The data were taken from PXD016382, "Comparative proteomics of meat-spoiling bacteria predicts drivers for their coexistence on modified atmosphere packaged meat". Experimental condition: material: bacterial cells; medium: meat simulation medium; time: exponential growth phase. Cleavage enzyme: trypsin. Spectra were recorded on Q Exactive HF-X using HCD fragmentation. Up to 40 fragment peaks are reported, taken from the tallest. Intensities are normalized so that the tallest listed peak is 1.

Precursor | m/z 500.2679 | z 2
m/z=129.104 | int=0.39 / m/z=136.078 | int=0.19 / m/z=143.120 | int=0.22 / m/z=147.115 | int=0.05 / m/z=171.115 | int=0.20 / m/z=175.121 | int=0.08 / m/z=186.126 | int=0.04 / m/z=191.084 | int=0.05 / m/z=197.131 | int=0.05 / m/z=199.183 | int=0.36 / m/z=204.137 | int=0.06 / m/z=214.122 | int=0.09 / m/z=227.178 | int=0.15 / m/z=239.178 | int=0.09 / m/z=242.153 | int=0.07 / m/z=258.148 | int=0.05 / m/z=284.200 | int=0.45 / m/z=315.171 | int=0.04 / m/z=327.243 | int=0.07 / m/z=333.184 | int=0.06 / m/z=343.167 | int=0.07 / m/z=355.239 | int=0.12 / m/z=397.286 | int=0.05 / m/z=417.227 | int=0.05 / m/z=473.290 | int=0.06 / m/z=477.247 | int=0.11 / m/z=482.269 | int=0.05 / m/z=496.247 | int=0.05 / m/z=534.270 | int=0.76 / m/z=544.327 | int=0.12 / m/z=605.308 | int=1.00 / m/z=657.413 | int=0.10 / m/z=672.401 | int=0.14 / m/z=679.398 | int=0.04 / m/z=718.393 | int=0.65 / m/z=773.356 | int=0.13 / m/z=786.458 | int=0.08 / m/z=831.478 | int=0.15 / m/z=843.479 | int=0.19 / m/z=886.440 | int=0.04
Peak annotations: y1 +K 147.12, y2 +G 204.14, y3 +E 333.18, y4 +Y 496.25, y6 +NY 773.36, y7 +L 886.44, b2 +LL 227.18, y1-H2O 129.10, y2-H2O 186.13, y3-H2O 315.17, a2 199.18, Y immonium 136.08
Suggested sequence: LLNYYEGK
Conf.: secure
Modifications: none | Calculated monoisotopic mass: 998.5073 Da | Mass error: +13.9 ppm | Backbone bonds with an ion: 6 of 7 | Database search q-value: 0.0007 | Observed mass: 998.521 Da | Stretches of unproven order: N3-Y4